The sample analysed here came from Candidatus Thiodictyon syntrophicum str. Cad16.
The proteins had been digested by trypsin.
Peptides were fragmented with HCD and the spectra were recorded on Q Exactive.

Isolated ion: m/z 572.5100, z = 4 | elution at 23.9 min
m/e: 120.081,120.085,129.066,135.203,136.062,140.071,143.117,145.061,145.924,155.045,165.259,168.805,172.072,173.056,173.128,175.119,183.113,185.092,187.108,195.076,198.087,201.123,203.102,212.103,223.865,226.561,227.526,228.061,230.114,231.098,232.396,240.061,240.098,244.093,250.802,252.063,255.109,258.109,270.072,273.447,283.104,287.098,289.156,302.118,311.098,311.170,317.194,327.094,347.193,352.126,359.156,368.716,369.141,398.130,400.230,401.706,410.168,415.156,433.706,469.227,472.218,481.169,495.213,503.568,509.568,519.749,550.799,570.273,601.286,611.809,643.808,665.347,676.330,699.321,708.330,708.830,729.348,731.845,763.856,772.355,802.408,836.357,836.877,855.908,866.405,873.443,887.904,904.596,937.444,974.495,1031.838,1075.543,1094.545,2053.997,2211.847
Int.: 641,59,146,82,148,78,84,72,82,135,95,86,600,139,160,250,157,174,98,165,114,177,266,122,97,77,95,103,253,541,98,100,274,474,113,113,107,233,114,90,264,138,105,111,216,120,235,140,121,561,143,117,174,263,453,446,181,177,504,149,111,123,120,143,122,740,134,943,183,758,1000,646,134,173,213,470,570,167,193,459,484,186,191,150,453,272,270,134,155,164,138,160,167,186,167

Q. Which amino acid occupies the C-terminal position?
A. Arginine, symbol R.

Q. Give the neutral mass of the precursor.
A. 2286.011 Da. Working: subtract the proton mass 1.00728 from the m/z, then multiply by 4.

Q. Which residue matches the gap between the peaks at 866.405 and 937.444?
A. Spacing 71.039 -> alanine (A), residue mass 71.037.

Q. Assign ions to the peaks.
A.
175.12 y1
317.19 y3
601.29 y5
729.35 y7
866.41 y8
433.71 y8 2+
937.44 y9
469.23 y9 2+
519.75 y10 2+
570.27 y11 2+
643.81 y12 2+
708.33 y13 2+
772.36 y14 2+
836.88 y15 2+
172.07 b2
287.10 b3
415.16 b5
400.23 y4-CH4SO
665.35 y7-CH4SO
802.41 y8-CH4SO
401.71 y8-CH4SO 2+
873.44 y9-CH4SO
974.50 y10-CH4SO
1075.54 y11-CH4SO
611.81 y12-CH4SO 2+
676.33 y13-CH4SO 2+
699.32 y13-H2O 2+
155.05 b2-NH3
270.07 b3-NH3
327.09 b4-NH3
398.13 b5-NH3
244.09 internal DGA
359.16 internal TEQ
120.08 immonium F

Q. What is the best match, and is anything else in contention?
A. NGDGAVTEQEFTTAHGAHM(ox)AAR
Reliability: confident
Other possibilities: -